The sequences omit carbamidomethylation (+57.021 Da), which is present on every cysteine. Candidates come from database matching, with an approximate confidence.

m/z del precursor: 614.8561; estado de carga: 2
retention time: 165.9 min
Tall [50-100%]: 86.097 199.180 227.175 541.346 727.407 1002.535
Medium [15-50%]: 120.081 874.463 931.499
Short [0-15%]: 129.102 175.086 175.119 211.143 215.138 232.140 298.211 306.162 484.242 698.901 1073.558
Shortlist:
- LLAGFGEPLVGR	99%
Elemental formula: C57H93N15O15; Precursor mass error: +0.1 ppm; Explained intensity: 89%; Bond coverage: 6 of 11; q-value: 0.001; Organism: Pseudomonas putida; Neutral mass: 1227.698 Da; Residues whose order the peaks leave open: G4-F5, G6-E7, P8-V10
Ions assigned:
175.12  y1
232.14  y2
541.35  y5
727.41  y7
931.50  y9
1002.54  y10
227.18  b2
298.21  b3
199.18  a2
211.14  internal-PL
86.10  imm L/I
120.08  imm F

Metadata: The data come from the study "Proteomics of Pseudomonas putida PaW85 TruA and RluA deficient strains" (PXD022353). The sample originates from Pseudomonas putida KT2440. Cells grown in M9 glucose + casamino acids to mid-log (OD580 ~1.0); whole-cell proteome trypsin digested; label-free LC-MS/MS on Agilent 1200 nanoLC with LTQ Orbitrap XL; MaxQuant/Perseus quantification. Recorded for this sample: strain: PaW85 (KT2440 isogenic); material: whole cells; genotype: wild type; medium: M9 glucose + casamino acids; time: mid-log phase. Cleavage enzyme: trypsin. The spectra were recorded on LTQ Orbitrap XL.